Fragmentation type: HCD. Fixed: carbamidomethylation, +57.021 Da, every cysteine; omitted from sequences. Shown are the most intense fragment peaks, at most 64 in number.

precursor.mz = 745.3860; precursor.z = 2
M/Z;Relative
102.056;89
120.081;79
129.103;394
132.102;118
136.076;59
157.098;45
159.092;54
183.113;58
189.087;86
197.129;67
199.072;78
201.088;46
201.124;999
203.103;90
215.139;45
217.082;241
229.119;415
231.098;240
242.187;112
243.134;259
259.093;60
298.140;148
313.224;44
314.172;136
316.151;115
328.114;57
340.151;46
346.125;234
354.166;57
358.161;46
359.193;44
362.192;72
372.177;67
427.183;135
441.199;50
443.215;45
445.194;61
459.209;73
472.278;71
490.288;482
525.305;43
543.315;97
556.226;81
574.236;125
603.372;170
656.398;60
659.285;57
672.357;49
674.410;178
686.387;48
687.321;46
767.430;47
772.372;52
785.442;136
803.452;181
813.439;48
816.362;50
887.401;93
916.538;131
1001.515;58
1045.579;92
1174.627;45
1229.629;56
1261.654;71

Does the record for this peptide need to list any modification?
No.

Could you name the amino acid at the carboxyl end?
Leucine or isoleucine (L/I)

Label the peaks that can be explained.
102.056 imm E; 132.102 y1; 189.087 int. SE-CO; 199.072 int. SE-H2O; 201.088 int. EA; 201.124 a2; 203.103 int. TE-CO; 217.082 int. SE; 229.119 b2; 231.098 int. TE; 242.187 int. LK; 243.134 y2-H2O; 259.093 int. EE; 298.140 b3-H2O; 313.224 int. ALK; 314.172 int. LEA; 316.151 b3; 328.114 int. SEE-H2O; 346.125 int. SEE; 354.166 int. EEL-H2O; 359.193 int. KTE; 362.192 y3; 372.177 int. EEL; 427.183 b4-H2O; 443.215 int. ELEA; 445.194 b4; 459.209 int. LSEE; 472.278 y4-H2O; 490.288 y4; 556.226 b5-H2O; 574.236 b5; 603.372 y5; 656.398 y6-H2O; 674.410 y6; 687.321 b6; 785.442 y7-H2O; 803.452 y7; 816.362 b7; 887.401 b8; 916.538 y8; 1045.579 y9; 1174.627 y10; 1229.629 b11; 1261.654 y11

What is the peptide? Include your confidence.
1. DLSEELEALKTEL (prob. 99%)